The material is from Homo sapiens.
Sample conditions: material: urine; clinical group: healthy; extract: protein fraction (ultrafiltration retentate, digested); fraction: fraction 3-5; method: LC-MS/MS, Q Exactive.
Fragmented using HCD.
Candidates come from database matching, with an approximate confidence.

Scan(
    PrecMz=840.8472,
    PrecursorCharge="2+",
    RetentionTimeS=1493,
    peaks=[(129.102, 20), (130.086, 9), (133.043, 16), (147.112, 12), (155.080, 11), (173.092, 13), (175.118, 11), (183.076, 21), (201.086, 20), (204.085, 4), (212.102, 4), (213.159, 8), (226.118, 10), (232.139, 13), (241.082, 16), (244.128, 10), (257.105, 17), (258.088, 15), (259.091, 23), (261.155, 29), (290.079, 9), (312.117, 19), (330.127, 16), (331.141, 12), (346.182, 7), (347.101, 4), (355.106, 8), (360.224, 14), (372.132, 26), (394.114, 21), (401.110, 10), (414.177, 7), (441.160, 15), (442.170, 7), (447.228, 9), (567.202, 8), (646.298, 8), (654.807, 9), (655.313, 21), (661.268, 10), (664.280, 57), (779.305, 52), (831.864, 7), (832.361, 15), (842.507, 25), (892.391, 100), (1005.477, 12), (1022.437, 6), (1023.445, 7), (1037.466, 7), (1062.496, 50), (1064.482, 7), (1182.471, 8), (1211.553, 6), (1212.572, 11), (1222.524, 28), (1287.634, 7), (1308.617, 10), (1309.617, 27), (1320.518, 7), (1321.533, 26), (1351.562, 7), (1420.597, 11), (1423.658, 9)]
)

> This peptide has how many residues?
It contains 15 residues.

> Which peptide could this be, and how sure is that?
  EAEEC(+57.02)GILDGC(+57.02)TNGR	0.90

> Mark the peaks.
133.043 is Imm-C(cam), 173.092 is a2, 175.118 is y1, 183.076 is b2-H2O, 201.086 is b2, 232.139 is y2, 241.082 is int EE-H2O, 259.091 is int EE, 290.079 is int EC(+57.02), 312.117 is b3-H2O, 330.127 is b3, 331.141 is int C(+57.02)GI, 346.182 is y3, 347.101 is int EC(+57.02)G, 441.160 is b4-H2O, 447.228 is y4, 664.280 is y6, 779.305 is y7, 892.391 is y8, 1005.477 is y9, 1062.496 is y10, 1222.524 is y11, 1351.562 is y12

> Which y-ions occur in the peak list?
y1, y2, y3, y4, y6, y7, y8, y9, y10, y11 and y12.

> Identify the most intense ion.
That's y8 at m/z 892.391, in other words the last 8 residues (LDGCTNGR), charge 1+.

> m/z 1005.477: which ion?
The peak at m/z 1005.477 comes from y9, that is, the last 9 residues (ILDGCTNGR), charge 1+.

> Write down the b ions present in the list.
b2 and b3.